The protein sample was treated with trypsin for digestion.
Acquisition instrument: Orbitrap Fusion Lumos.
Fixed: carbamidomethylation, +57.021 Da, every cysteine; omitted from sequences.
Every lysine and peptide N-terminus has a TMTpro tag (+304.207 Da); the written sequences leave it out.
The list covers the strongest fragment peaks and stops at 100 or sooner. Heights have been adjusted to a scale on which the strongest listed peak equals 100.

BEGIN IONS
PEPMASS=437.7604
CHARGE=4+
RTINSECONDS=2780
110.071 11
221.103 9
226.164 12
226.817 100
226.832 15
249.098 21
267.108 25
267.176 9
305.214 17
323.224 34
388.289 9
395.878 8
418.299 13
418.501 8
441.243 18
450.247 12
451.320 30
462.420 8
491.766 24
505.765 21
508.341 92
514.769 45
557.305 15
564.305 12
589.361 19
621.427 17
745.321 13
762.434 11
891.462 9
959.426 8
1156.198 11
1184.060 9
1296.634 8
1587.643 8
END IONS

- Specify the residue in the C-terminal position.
  Lysine, symbol K.

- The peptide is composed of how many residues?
  The peptide is 10 residues long.

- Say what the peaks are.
  451.320 [y1+ +K]; 226.164 [y1++]; 508.341 [y2+ +G]; 621.427 [y3+ +L]; 589.361 [y8++]; 450.247 [b5++]; 514.769 [b6++ +E]; 564.305 [b7++ +V]; 441.243 [b5-H2O++]; 505.765 [b6-H2O++]; 110.071 [immonium H]; 305.214 [cleaved tag]

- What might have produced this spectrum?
  * EHLSQEVLGK	0.99

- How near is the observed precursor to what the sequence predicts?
  Referenced to the computed m/z of 437.7604, the error is 0.0 ppm.